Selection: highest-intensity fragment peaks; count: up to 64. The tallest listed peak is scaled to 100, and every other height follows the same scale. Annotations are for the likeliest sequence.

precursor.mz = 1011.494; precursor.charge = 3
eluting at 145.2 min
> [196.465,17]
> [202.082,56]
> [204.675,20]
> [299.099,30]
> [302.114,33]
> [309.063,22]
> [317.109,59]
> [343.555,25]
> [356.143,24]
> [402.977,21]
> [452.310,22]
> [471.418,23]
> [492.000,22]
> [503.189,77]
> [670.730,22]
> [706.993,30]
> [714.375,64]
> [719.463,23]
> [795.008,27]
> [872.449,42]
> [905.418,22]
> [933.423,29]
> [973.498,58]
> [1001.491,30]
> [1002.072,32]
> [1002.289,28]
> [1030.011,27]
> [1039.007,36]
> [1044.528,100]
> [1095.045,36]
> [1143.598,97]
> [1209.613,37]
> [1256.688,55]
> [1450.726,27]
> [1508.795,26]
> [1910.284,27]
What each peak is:
y6	714.375
y8	872.449
y9	973.498
y10	1044.528
y11	1143.598
y12	1256.688
y23^2+	1095.045
b2	202.082
b3	317.109
b4	503.189
y21-17^2+	1001.491
y22-17^2+	1030.011
y29-18^2+	1450.726
b3-18	299.099
internal-DW	302.114
internal-PEE	356.143
ID: NSDWIIDLGPEGGNGGGHIVATGTPEEIAR
How sure: probable, 90%
Other candidates: none
Mods: none; Monoisotopic mass: 3031.4635 Da; Explained intensity: 61%; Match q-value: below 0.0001; Protein: UvrABC system protein A (uvrA1, Q8KBU3); Measured neutral mass: 3031.460 Da; Residues whose order the peaks leave open: N1-S2, I5-D7, L8-H18, G23-T24, P25-R30

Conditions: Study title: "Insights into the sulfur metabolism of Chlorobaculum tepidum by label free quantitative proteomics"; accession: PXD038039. The sample was taken from Chlorobaculum tepidum TLS. Experimental condition: material: whole cell lysate; time: 40 hours post incubation. The peptides come from proteins digested with trypsin. Fragmentation by HCD.